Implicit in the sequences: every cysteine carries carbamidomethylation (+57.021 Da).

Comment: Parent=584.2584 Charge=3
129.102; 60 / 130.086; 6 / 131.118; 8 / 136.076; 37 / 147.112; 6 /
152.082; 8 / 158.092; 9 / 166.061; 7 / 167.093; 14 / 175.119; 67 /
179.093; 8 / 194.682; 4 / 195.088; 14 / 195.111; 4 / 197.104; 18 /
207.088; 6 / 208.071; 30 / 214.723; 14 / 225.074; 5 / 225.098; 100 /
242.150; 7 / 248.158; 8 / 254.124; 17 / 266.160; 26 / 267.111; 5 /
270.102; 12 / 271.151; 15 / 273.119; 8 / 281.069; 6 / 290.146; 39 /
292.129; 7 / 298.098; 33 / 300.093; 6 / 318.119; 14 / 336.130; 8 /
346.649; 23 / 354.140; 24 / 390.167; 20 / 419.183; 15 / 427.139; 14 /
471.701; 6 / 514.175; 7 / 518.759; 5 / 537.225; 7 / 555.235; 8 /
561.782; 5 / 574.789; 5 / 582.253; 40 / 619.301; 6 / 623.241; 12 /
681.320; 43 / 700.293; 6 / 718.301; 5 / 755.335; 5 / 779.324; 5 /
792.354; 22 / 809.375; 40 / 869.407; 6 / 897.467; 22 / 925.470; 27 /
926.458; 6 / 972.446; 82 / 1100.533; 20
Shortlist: {"SHECHKYQVYEDR": 0.99}
Modified residues: only the fixed ones; Matched intensity: 65%; Cleavages seen: 11 of 12; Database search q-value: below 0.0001; Protein: Platelet-derived growth factor (PDGF) family profile domain-containing protein (DPMN_116218, A0A9D4QTC7); Residues: 170-182; Taxon: Dreissena polymorpha; Neutral mass: 1749.753 Da; Order not fixed by the main ion series: S1-H2
What each peak is:
129.102; 60 (?) / 130.086; 6 (?) / 131.118; 8 (?) / 136.076; 37 (imm(Y)) / 147.112; 6 (?) /
152.082; 8 (?) / 158.092; 9 (y1-17) / 166.061; 7 (?) / 167.093; 14 (?) / 175.119; 67 (y1) /
179.093; 8 (?) / 194.682; 4 (?) / 195.088; 14 (?) / 195.111; 4 (?) / 197.104; 18 (a2) /
207.088; 6 (b2-18) / 208.071; 30 (?) / 214.723; 14 (?) / 225.074; 5 (?) / 225.098; 100 (b2) /
242.150; 7 (?) / 248.158; 8 (?) / 254.124; 17 (?) / 266.160; 26 (int. HK) / 267.111; 5 (int. HE) /
270.102; 12 (int. CH-28) / 271.151; 15 (?) / 273.119; 8 (y2-17) / 281.069; 6 (?) / 290.146; 39 (y2) /
292.129; 7 (int. YQ) / 298.098; 33 (int. CH) / 300.093; 6 (?) / 318.119; 14 (?) / 336.130; 8 (b3-18) /
346.649; 23 (?) / 354.140; 24 (b3) / 390.167; 20 (b6(2+)) / 419.183; 15 (y3) / 427.139; 14 (int. HEC) /
471.701; 6 (b7(2+)) / 514.175; 7 (b4) / 518.759; 5 (?) / 537.225; 7 (?) / 555.235; 8 (int. ECHK) /
561.782; 5 (?) / 574.789; 5 (?) / 582.253; 40 (y4) / 619.301; 6 (y9(2+)) / 623.241; 12 (?) /
681.320; 43 (y5) / 700.293; 6 (?) / 718.301; 5 (?) / 755.335; 5 (y11-17(2+)) / 779.324; 5 (b6) /
792.354; 22 (y6-17) / 809.375; 40 (y6) / 869.407; 6 (?) / 897.467; 22 (?) / 925.470; 27 (?) /
926.458; 6 (?) / 972.446; 82 (y7) / 1100.533; 20 (y8)

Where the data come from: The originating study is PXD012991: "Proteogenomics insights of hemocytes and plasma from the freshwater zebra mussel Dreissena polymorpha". Taxonomy: Dreissena polymorpha. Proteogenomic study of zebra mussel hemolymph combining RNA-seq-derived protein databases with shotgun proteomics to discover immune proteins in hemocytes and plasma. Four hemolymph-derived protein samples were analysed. Proteins were proteolysed with trypsin. Run on Q Exactive.